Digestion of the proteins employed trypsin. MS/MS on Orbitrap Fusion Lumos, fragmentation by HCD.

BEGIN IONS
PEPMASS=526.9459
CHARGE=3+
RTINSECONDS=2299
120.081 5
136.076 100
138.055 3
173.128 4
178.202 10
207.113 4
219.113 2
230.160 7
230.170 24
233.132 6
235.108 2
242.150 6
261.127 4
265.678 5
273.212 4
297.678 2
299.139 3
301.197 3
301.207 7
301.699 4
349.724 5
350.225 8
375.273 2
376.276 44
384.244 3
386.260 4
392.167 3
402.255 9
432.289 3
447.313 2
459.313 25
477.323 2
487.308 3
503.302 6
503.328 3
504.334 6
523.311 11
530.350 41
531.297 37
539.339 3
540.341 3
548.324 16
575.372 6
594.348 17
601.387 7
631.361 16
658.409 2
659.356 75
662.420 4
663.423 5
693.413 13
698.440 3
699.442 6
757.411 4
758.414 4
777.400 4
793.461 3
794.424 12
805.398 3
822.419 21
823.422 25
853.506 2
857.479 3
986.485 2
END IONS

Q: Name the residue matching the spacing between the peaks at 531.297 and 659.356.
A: The interval measures 128.059 and matches glutamine (Q), residue mass 128.059.

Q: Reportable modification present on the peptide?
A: Yes, list a TMT 6/10/11-plex tag on the N-terminus, oxidation on M8 and a TMT 6/10/11-plex tag on K9.

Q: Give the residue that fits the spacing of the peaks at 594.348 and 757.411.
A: A residue mass of 163.063, that of tyrosine (Y), matches the observed gap of 163.063.

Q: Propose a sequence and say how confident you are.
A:
1. [+229.1629]-ATEQYYAM[+15.9949]K[+229.1629] | 99%

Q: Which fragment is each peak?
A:
imm Y	136.076
internal YA-CO	207.113
intact tag	230.170
internal YA	235.108
y3-CH4SO²⁺	265.678
a1	273.212
y3²⁺	297.678
b1	301.207
y1	376.276
b2-H2O	384.244
b2	402.255
y2-CH4SO	459.313
a3	503.302
y2	523.311
y3-CH4SO	530.350
b3	531.297
y3	594.348
a4	631.361
b4	659.356
y4-CH4SO	693.413
y4	757.411
a5	794.424
b5-NH3	805.398
b5	822.419

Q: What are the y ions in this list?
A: y1, y2, y3 and y4.

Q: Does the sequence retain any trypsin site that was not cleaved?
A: No missed cleavages.

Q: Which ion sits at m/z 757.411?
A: The ion y4 gives the peak at m/z 757.411; it corresponds to the last 4 residues (YAMK), charge 1+.

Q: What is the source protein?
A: cAMP-dependent protein kinase catalytic subunit beta (Prkacb, P68181), residues 65 to 73.